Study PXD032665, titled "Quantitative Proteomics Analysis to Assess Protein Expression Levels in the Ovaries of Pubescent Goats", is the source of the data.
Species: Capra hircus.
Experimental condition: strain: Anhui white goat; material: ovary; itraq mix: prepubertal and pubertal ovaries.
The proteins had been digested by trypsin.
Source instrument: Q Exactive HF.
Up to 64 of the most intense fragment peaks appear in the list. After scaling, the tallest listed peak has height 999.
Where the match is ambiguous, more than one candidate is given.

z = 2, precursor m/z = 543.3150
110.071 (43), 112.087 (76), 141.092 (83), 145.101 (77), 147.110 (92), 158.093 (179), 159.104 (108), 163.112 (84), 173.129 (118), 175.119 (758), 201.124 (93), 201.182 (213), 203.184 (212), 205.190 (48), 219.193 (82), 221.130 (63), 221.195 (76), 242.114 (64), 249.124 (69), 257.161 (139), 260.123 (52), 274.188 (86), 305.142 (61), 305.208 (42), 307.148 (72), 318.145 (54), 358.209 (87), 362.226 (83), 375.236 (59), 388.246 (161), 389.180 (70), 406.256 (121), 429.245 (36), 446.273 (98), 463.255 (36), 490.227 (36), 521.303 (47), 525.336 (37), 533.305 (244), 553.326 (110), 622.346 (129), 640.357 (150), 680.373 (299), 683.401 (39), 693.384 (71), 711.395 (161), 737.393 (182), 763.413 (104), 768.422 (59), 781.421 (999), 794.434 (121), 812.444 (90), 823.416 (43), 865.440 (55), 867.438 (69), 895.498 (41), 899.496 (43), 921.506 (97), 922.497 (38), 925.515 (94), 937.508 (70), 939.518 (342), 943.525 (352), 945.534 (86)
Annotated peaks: 175.119 (y1); 680.373 (y6); 533.305 (y5); 158.093 (y1-NH3); 711.395 (b4); 640.357 (b3); 257.161 (y2-NH3); 622.346 (b3-H2O); 406.256 (b1); 794.434 (b5-H2O); 553.326 (b2); 446.273 (y4); 812.444 (b5); 358.209 (y3-NH3); 274.188 (y2); 112.087 (imm. R-NH3); 693.384 (b4-H2O); 242.114 (int SAT-H2O); 375.236 (y3); 260.123 (int SAT); 683.401 (a4); 525.336 (a2); 429.245 (y4-NH3)
Potential peptides:
#1 (itraq8)-TFSATVR (prob. 0.99)
Intensity explained: 40%; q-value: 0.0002; Protein match: Calcium regulated heat stable protein 1 (CARHSP1, A0A452EQN7); Protein's organism: Capra hircus; Measured neutral mass: 1084.615 Da; Order taken from the database: none